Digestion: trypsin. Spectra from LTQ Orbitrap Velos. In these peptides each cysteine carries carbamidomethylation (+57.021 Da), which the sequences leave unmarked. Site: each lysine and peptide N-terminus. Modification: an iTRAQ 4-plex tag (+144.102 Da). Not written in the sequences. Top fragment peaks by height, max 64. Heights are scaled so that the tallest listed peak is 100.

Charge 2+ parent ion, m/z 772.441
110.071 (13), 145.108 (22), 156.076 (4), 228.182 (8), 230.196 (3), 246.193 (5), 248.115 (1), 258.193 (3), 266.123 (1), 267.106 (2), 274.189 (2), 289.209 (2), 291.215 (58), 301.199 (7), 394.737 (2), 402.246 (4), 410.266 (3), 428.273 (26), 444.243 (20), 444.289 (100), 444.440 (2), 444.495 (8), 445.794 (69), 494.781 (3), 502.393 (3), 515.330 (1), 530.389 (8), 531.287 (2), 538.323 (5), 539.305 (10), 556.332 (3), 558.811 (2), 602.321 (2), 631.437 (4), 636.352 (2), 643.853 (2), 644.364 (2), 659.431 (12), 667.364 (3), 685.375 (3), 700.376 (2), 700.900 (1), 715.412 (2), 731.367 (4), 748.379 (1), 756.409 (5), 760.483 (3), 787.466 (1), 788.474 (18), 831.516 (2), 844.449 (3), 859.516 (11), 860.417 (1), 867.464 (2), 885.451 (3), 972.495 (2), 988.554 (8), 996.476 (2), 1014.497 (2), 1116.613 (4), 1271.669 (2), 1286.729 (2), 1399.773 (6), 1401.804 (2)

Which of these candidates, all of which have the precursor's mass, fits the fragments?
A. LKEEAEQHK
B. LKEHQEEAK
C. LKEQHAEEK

It is A, LKEEAEQHK. Matched ions (b and y): 18 for A, 9 for B and 9 for C.

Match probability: 0.99
Marked peaks: 110.07 = imm H; 145.11 = intact tag; 230.20 = a(1)+; 258.19 = b(1)+; 266.12 = int QH; 274.19 = y(1)-NH3+; 291.22 = y(1)+; 394.74 = b(4)++; 402.25 = int KE; 410.27 = y(2)-H2O+; 428.27 = y(2)+; 494.78 = b(6)++; 502.39 = a(2)+; 530.39 = b(2)+; 531.29 = int KEE; 538.32 = y(3)-H2O+; 539.31 = y(3)-NH3+; 556.33 = y(3)+; 558.81 = b(7)++; 602.32 = int KEEA; 631.44 = a(3)+; 643.85 = y(8)++; 644.36 = y(8)++ M+1; 659.43 = b(3)+; 667.36 = y(4)-H2O+; 685.38 = y(4)+; 756.41 = y(5)+; 760.48 = a(4)+; 788.47 = b(4)+; 831.52 = a(5)+; 859.52 = b(5)+; 885.45 = y(6)+; 988.55 = b(6)+; 1014.50 = y(7)+; 1116.61 = b(7)+